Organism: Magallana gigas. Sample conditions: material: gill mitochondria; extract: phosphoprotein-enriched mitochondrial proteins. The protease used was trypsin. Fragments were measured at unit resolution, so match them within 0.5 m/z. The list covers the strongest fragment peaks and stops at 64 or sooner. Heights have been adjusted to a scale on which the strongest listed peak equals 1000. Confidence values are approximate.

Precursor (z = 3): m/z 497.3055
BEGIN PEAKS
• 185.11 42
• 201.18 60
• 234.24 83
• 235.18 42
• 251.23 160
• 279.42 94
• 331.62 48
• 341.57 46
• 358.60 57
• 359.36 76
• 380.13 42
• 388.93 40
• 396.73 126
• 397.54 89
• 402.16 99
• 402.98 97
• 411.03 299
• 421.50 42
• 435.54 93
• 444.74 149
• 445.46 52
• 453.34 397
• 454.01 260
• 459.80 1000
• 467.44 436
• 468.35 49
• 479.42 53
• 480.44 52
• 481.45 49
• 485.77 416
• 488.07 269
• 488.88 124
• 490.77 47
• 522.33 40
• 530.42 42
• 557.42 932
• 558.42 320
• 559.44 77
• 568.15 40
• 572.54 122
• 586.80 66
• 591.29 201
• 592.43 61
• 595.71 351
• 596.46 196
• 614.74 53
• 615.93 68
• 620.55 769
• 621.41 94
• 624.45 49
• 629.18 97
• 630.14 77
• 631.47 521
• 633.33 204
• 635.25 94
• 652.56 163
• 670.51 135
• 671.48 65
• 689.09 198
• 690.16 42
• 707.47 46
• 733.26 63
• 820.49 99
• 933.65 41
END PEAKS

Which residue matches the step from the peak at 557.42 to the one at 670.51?
The peaks are 113.09 apart, matching leucine or isoleucine (L/I) with residue mass 113.08.

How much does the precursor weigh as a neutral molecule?
Neutral mass: 1488.895 Da; formula: (m/z − 1.00728) × 3.

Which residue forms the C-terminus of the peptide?
Lysine, K.

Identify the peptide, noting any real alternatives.
LHDKVNIIPLISK, strong

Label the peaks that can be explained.
234.24 → y2
251.23 → b2
279.42 → y5++
411.03 → b7++
459.80 → y12+++
467.44 → b8++
557.42 → y5
558.42 → y5 13C
572.54 → b10++
620.55 → y11++
629.18 → b11++
670.51 → y6
671.48 → y6 13C
689.09 → y12++
707.47 → b6
820.49 → b7
933.65 → b8

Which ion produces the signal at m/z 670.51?
Identity of m/z 670.51: y6 - the last 6 residues (IPLISK), charge 1+.

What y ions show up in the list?
y2, y5, y6, y11 and y12.

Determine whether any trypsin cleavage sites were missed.
Yes, 1; the enzyme did not cut after K4.